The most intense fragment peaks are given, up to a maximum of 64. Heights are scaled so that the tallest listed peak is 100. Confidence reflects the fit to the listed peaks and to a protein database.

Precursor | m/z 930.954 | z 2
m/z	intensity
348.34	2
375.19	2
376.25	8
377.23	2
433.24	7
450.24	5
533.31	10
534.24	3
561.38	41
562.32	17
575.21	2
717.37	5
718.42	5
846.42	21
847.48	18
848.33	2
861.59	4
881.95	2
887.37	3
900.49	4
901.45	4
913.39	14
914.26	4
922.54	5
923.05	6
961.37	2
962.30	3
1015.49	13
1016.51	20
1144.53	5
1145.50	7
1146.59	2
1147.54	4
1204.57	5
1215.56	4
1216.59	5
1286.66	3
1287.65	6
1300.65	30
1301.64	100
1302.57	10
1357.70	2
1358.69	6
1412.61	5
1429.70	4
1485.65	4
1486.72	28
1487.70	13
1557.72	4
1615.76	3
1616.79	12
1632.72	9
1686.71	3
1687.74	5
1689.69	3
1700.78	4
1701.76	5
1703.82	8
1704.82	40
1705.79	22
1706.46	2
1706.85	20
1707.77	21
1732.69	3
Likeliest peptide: [TMTpro]-AGQPGGQDEAAAEEAR
Estimated probability: 0.99
Chemical formula: C69[13C]7H122N22[15N]2O30
Calculated monoisotopic mass: 1859.8934 Da
Matched intensity: 36%
Bond coverage: 12 of 15
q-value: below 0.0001
Organism: Streptomyces formicae
Precursor neutral mass: 1859.893 Da
Explained peaks: 348.34 a1 | 375.19 y3 | 376.25 b1 | 377.23 b1 isotope | 433.24 b2 | 533.31 a3 | 561.38 b3 | 562.32 b3 isotope | 575.21 y5 | 717.37 y7 | 846.42 y8 | 900.49 b7 | 961.37 y9 | 1015.49 b8 | 1144.53 b9 | 1215.56 b10 | 1286.66 b11 | 1300.65 y13 | 1357.70 b12 | 1485.65 y15 | 1486.72 b13 | 1487.70 b13 isotope | 1615.76 b14 | 1686.71 b15

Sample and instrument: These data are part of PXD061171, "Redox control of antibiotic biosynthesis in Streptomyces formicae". The biological source of the sample is Streptomyces formicae. Conditions of this sample: material: whole-cell biomass; medium: SFM agar; time: 5 days growth. Protease used: trypsin. Acquisition: CID on Orbitrap Eclipse. Low-resolution MS/MS; allow 0.5 m/z on fragment masses.